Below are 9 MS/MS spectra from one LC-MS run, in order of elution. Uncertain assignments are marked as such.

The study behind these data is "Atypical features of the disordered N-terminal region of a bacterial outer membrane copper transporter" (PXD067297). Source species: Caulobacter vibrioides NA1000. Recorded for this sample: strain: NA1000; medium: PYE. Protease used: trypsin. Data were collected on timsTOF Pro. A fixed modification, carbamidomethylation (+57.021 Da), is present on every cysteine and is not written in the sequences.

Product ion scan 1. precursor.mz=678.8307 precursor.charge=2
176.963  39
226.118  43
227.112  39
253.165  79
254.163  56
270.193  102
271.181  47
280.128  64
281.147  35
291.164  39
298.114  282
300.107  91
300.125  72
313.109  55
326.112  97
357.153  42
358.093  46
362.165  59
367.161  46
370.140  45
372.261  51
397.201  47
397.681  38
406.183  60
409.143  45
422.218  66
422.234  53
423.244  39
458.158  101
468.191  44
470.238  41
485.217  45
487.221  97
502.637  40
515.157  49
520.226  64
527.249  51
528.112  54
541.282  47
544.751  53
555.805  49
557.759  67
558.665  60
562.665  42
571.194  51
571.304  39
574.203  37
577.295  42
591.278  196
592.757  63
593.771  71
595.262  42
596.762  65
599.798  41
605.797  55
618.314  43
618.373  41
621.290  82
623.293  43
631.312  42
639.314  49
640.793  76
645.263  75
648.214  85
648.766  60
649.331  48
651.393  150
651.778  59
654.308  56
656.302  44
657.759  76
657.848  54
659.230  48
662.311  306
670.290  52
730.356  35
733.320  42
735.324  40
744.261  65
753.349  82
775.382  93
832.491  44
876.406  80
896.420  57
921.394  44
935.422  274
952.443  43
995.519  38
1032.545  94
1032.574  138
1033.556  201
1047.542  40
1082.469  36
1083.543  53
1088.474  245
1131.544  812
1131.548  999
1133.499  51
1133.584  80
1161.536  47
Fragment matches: b2 = 226.118, y3 = 291.164, b4 = 422.234, internal-PVCI = 470.238, internal-QPVC = 485.217, internal-PVCIA = 541.282, y11-NH3 2+ = 557.759, y6 = 591.278, y12-H2O 2+ = 621.290, y7 = 662.311, y8 = 775.382, y9 = 935.422, y11 = 1131.548
Putative peptide: PQPVCIAGQDSGK
Certainty: 99%
Close rivals: n/a
Formula: C56H93N17O20S
Mass error: -2.6 ppm
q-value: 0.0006
Termini: one end was not made by the enzyme
Residues whose order the peaks leave open: P1-Q2, P3-V4, G8-D10, S11-K13

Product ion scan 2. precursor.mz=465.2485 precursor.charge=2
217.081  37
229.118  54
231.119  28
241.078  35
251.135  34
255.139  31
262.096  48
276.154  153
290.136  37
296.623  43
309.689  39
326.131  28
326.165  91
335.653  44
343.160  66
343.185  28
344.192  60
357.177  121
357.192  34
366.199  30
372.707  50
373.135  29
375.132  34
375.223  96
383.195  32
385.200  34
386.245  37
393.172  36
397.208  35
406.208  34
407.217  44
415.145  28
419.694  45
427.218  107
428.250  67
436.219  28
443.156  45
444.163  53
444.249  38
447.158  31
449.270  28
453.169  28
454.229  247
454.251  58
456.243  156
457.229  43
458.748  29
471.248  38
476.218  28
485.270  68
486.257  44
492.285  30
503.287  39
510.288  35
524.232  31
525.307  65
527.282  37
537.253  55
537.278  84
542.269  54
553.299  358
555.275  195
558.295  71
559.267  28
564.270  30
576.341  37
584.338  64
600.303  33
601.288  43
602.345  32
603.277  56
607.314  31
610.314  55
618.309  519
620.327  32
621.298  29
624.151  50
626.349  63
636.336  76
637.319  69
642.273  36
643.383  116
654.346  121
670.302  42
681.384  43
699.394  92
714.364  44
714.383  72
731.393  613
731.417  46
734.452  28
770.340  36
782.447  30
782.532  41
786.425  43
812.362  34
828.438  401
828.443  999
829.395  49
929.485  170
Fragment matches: internal-LD = 229.118, y2 = 276.154, internal-DQV = 343.160, internal-LDQ = 357.177, y6-H2O 2+ = 357.192, y6 2+ = 366.199, y3 = 375.223, y7-NH3 2+ = 406.208, b4 = 427.218, internal-PLDQ = 454.229, precursor-H2O 2+ = 456.243, y4-H2O = 485.270, y4-NH3 = 486.257, y4 = 503.287, a5 = 527.282, internal-PLDQV = 553.299, b5 = 555.275, y5-H2O = 600.303, y5-NH3 = 601.288, y5 = 618.309, a6 = 626.349, b6-H2O = 636.336, b6-NH3 = 637.319, b6 = 654.346, y6-NH3 = 714.364, y6 = 731.393, b7 = 782.447, y7 = 828.443
Putative peptide: TPLDQVKE
Certainty: 99%
Close rivals: n/a
Formula: C40H68N10O15
Mass error: -4.4 ppm
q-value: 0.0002
Termini: one end was not made by the enzyme
Residues whose order the peaks leave open: none

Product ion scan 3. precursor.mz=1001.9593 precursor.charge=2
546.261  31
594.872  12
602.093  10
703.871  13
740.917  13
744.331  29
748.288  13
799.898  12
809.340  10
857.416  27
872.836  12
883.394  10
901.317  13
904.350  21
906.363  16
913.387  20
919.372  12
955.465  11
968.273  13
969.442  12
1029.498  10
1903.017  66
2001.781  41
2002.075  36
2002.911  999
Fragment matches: y6 = 546.261, b7 = 744.331, b8 = 857.416, b10 = 1029.498, precursor = 2002.911
Putative peptide: LSGDAYHITAPSEDGEGGAR
Certainty: 60%
Close rivals: another sequence or form [40%]

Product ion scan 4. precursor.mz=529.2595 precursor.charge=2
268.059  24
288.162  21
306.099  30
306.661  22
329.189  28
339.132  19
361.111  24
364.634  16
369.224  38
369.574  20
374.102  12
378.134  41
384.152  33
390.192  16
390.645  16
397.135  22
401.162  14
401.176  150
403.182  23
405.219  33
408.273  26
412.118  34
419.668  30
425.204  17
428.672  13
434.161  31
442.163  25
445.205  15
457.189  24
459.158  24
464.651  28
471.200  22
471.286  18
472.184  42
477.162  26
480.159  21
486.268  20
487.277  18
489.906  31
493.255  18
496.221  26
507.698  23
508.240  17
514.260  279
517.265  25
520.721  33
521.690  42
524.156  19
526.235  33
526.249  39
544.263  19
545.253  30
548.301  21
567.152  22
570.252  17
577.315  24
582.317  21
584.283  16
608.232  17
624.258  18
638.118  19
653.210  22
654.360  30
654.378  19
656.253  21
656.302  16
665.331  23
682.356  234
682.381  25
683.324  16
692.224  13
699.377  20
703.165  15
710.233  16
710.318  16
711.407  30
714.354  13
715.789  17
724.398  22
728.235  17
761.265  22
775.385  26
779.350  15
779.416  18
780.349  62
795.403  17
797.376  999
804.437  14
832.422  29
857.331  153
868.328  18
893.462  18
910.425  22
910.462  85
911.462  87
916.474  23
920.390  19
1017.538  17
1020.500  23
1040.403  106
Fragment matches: b3-NH3 = 384.152, b7-H2O 2+ = 390.192, b3 = 401.176, a4 = 486.268, b4 = 514.260, y5-H2O = 526.249, y5 = 544.263, a6 = 654.360, b6-NH3 = 665.331, b6 = 682.356, b7-NH3 = 780.349, b7 = 797.376, b8 = 910.462, b8 isotope = 911.462
Putative peptide: REDLPADLE
Certainty: 98%
Close rivals: n/a
Formula: C44H72N12O18
Mass error: -4.1 ppm
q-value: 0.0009
Termini: one end was not made by the enzyme
Residues whose order the peaks leave open: R1-D3, P5-A6

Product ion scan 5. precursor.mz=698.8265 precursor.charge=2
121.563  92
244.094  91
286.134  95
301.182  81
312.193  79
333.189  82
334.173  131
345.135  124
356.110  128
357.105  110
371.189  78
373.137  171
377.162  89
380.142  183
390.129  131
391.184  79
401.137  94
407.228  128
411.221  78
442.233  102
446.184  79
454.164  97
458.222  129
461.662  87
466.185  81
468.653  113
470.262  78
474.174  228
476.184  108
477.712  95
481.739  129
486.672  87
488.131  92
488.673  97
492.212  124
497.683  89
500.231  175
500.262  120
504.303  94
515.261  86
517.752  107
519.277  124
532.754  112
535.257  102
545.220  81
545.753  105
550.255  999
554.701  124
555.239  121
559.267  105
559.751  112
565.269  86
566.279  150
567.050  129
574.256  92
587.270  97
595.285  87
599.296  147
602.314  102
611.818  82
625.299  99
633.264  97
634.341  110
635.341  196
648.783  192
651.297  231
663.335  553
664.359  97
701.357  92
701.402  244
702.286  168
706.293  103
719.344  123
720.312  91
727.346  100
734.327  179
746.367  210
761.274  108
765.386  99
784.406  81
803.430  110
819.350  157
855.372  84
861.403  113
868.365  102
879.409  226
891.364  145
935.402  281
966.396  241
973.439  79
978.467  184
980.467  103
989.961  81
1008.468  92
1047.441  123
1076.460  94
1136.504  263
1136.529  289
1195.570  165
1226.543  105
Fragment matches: b3 = 334.173, internal-DQE = 373.137, internal-YTD = 380.142, internal-ITDQ = 458.222, y4-H2O = 500.231, b5 = 550.255, y5 = 633.264, a6 = 635.341, b6 = 663.335, y6 = 734.327, b7-H2O = 746.367, b8-H2O = 861.403, b8 = 879.409, b10 = 1136.504, y10 = 1226.543
Putative peptide: AVYTDITDQELE
Certainty: 99%
Close rivals: n/a
Formula: C60H93N13O25
Mass error: -1.5 ppm
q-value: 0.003
Termini: one end was not made by the enzyme
Residues whose order the peaks leave open: A1-V2, T4-D5, Q9-E10, L11-E12

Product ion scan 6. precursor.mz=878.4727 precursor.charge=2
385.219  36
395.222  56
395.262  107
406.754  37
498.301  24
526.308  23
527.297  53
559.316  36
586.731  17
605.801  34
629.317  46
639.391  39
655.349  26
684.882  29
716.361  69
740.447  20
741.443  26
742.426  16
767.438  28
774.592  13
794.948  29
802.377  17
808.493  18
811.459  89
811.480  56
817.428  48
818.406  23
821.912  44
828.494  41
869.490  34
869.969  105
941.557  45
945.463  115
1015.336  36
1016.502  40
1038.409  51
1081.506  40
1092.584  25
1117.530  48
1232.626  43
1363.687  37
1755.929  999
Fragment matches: y3-H2O = 385.219, b4 = 395.262, b5 = 526.308, y5 = 629.317, b6 = 639.391, y6 = 716.361, b7 = 740.447, b8 = 811.480, y15 2+ = 821.912, precursor-NH3 2+ = 869.969, y8 = 945.463, y9 = 1016.502, y10 = 1117.530, precursor = 1755.929
Putative peptide: IPALMLTAQTSPEDIR
Certainty: 99%
Close rivals: n/a
Formula: C76H130N20O25S
Mass error: +4.1 ppm
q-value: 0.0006
Termini: one end was not made by the enzyme
Residues whose order the peaks leave open: P2-L4, Q9-T10, P12-R16

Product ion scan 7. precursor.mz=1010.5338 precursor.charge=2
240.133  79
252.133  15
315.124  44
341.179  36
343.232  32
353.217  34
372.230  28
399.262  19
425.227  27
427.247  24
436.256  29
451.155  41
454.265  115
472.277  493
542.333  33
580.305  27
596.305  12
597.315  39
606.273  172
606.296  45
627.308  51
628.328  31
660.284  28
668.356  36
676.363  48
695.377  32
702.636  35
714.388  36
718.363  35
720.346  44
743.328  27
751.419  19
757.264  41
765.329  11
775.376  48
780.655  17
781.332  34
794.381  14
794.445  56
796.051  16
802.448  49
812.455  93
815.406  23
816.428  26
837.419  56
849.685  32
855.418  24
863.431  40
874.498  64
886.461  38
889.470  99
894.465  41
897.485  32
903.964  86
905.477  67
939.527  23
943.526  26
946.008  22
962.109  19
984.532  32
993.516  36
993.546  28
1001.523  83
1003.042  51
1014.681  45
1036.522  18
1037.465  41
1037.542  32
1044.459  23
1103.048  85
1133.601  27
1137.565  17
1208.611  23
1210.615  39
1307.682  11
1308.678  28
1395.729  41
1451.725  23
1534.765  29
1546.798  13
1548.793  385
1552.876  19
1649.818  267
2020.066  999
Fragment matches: internal-PGSV = 341.179, b4-H2O = 353.217, b5-H2O = 454.265, b5 = 472.277, y11-NH3 2+ = 596.305, y5 = 606.273, b8-H2O = 695.377, b9-H2O = 794.445, b9 = 812.455, y7-NH3 = 815.406, y16-H2O 2+ = 816.428, y8 = 889.470, y18-H2O 2+ = 894.465, b11 = 984.532, precursor-H2O 2+ = 1001.523, y9 = 1036.522, y11 = 1208.611, y12 = 1307.682, y14 = 1451.725, y15 = 1548.793, y16 = 1649.818, precursor = 2020.066
Putative peptide: TLGVTPGSVTAFGLINDTEK
Certainty: 90%
Close rivals: n/a
Formula: C89H146N22O31
Mass error: +0.3 ppm
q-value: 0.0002
Termini: one end was not made by the enzyme
Residues whose order the peaks leave open: T1-V4, G7-S8, T10-A11, G13-I15, N16-K20

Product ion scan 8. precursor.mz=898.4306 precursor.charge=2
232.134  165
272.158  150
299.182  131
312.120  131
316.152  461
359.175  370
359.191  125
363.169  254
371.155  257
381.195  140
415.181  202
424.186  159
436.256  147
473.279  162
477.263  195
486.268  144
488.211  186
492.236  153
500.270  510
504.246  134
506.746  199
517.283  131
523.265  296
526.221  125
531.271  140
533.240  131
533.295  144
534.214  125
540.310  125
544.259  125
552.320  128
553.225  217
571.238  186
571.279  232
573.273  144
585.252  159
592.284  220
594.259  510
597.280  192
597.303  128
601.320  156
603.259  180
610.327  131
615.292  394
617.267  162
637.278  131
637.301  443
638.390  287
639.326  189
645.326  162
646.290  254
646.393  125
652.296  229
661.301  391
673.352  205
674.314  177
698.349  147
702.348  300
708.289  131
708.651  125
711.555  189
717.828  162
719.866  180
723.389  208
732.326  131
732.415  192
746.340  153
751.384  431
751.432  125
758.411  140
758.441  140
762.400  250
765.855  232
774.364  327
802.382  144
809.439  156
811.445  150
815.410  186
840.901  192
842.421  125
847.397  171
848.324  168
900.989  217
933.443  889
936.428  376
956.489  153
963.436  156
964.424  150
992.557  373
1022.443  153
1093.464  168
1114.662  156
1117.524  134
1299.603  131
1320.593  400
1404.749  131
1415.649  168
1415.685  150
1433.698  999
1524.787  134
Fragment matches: b3 = 316.152, internal-NLM = 359.175, y3 = 363.169, internal-DAID = 415.181, b5 = 500.270, y5-NH3 = 573.273, b6-H2O = 597.280, b6 = 615.292, b7-H2O = 698.349, y8-NH3 = 802.382, y10 = 933.443, b12-H2O = 1117.524, b14 = 1320.593, b15-H2O = 1415.685, b15 = 1433.698
Putative peptide: VTDAIDTFGGGTANLMNV
Certainty: 55%
Close rivals: another sequence or form [45%]

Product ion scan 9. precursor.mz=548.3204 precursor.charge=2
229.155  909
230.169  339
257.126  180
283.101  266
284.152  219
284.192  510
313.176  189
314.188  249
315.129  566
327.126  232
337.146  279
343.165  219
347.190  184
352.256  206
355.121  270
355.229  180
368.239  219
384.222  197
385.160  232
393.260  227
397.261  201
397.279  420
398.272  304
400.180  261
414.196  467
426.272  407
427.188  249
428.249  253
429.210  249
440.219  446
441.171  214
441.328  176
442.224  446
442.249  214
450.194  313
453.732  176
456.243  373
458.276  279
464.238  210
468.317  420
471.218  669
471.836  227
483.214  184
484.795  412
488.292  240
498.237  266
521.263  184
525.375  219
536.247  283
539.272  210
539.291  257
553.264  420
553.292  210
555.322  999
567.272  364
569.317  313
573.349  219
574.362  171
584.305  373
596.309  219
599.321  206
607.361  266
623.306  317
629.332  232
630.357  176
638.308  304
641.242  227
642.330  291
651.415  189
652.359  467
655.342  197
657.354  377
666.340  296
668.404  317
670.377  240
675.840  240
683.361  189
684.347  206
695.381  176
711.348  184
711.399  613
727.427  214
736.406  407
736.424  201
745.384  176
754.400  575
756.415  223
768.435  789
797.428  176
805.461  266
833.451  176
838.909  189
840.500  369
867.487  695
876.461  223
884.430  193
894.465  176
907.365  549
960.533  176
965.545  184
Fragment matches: y2 = 229.155, b3 = 284.192, b4 = 397.279, b5 = 468.317, b7 = 711.399, b8 = 768.435, b9 = 867.487
Putative peptide: GLLIAQDGVPL
Certainty: 60%
Close rivals: another sequence or form [40%]